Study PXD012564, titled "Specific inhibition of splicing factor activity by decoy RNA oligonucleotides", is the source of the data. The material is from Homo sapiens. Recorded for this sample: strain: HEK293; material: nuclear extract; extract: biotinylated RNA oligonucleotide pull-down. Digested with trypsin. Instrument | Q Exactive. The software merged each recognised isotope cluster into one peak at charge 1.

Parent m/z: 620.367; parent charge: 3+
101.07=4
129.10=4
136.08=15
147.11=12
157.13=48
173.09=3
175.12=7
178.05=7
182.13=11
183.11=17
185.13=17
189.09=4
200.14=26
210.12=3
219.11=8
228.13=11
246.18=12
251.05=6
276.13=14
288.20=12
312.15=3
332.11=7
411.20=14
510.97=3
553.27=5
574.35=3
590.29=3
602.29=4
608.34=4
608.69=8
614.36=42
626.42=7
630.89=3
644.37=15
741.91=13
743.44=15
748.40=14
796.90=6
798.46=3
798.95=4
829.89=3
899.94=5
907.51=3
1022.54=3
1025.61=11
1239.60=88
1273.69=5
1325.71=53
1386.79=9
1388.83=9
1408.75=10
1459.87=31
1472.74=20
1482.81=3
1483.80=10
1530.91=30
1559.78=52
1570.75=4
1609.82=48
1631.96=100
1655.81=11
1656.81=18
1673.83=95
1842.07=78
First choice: QVTAAQLHLRDPVAIVK
Assignment confidence: 0.99
Modifications: none | Calculated mass: 1858.0789 Da | From protein: Large ribosomal subunit protein uL13m (MRPL13, Q9BYD1) | Position in protein: 89-105 | Species: Homo sapiens | Precursor neutral mass: 1858.079 Da | Residues whose order the peaks leave open: Q1-V2, H8-D11, P12-I15
What each peak is: 147.11 (y1 +K); 246.18 (y2 +V); 626.42 (y6); 574.35 (y10^2); 630.89 (y11^2 +L); 1388.83 (y12 +Q); 1459.87 (y13 +A); 1530.91 (y14 +A); 1631.96 (y15 +T); 228.13 (b2 +QV); 129.10 (y1-H2O); 210.12 (b2-H2O); 312.15 (b3-NH3); 1482.81 (b14-H2O); 1483.80 (b14-NH3); 741.91 (b14-H2O^2); 798.46 (b15-H2O^2); 798.95 (b15-NH3^2); 101.07 (a1); 200.14 (a2); 614.36 (prec-H2O^3)